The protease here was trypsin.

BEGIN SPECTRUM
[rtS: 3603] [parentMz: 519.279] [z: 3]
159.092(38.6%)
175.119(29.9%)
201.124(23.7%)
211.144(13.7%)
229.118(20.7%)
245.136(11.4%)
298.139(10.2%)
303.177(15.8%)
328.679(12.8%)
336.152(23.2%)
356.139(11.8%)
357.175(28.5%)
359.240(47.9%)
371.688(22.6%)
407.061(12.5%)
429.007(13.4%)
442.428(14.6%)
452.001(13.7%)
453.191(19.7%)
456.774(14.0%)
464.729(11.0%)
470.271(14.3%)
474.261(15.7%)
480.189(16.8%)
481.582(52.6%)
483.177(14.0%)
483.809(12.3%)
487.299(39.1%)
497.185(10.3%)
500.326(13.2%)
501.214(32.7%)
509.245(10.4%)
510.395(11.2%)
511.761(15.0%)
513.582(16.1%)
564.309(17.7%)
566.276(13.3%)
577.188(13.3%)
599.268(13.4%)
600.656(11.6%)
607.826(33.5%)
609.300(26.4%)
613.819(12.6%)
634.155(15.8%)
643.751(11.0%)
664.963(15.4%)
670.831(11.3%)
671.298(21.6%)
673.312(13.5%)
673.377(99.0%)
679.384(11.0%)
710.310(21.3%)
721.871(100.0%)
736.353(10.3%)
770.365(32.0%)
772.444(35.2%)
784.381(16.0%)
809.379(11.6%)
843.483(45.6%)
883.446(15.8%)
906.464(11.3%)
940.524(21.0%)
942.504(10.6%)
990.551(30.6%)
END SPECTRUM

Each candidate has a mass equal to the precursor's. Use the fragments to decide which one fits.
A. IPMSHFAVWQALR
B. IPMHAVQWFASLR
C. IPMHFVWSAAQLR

A (IPMSHFAVWQALR).

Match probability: 99%
Interpreted peaks:
  159.092 imm. W
  175.119 y1
  211.144 b2
  328.679 y5-NH3 2+
  356.139 internal MSH
  357.175 b6 2+
  359.240 y3
  453.191 internal PMSH
  470.271 y4-NH3
  481.582 y12 3+
  487.299 y4
  564.309 y9 2+
  566.276 b5
  607.826 y10 2+
  671.298 internal PMSHFA
  673.377 y5
  721.871 y12 2+
  772.444 y6
  784.381 b7
  843.483 y7
  883.446 b8
  990.551 y8